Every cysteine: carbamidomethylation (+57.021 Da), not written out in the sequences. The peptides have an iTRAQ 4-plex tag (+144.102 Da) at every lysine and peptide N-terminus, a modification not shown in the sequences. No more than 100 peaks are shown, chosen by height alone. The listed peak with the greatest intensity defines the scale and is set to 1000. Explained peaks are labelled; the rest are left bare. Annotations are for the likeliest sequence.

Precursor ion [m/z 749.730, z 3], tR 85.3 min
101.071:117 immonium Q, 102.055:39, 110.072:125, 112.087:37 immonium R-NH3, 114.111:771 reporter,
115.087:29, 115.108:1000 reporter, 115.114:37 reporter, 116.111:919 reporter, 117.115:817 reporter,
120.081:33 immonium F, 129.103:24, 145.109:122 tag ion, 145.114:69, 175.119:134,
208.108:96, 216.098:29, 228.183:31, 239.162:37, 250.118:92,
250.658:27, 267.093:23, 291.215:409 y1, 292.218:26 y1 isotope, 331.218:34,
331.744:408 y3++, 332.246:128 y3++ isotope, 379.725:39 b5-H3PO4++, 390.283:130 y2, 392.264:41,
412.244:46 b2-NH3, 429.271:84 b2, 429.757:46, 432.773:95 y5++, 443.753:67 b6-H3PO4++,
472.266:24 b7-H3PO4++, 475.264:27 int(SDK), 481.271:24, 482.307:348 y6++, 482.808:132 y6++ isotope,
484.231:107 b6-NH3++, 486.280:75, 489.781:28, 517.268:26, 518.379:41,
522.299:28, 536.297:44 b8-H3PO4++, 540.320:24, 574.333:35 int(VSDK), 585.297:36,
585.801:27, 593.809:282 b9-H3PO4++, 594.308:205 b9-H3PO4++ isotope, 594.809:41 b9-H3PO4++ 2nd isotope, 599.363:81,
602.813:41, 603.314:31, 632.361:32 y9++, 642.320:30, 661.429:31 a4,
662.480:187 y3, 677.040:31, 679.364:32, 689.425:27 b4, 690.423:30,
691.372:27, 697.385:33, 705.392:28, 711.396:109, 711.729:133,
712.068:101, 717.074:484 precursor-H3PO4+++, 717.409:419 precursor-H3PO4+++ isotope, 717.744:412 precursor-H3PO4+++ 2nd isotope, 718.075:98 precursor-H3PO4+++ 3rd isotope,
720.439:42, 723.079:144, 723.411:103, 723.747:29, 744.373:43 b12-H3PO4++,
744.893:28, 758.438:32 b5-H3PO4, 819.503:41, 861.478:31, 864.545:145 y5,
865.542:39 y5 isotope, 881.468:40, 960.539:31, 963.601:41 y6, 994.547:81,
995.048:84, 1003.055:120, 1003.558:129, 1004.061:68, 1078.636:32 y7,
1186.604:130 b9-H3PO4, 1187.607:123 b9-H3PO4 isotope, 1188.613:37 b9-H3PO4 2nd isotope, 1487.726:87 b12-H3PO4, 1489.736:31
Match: QRLFS[Phospho]QGQDVSDKVK
Match confidence: confident, 99%
Could also be: none
Modifications: phosphorylation on S5
Molecular formula: C86[13C]9H160N26[15N]3O31P
Calculated monoisotopic mass: 2246.1786 Da
Matched intensity: 76%
Bond coverage: 9 of 14
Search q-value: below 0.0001
Protein match: Afadin (Afdn, Q9QZQ1)
Protein positions: 1791-1805
Neutral mass: 2246.168 Da
Residues whose order the peaks leave open: Q1-R2, L3-F4, S5-Q6, G7-Q8, S11-D12

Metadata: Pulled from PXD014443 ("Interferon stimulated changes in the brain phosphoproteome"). The sample analysed here came from Mus musculus. The sample: material: primary astrocytes; extract: singly phosphorylated peptides; fraction: 2. Peptides were produced with trypsin as the protease. Instrument: Q Exactive.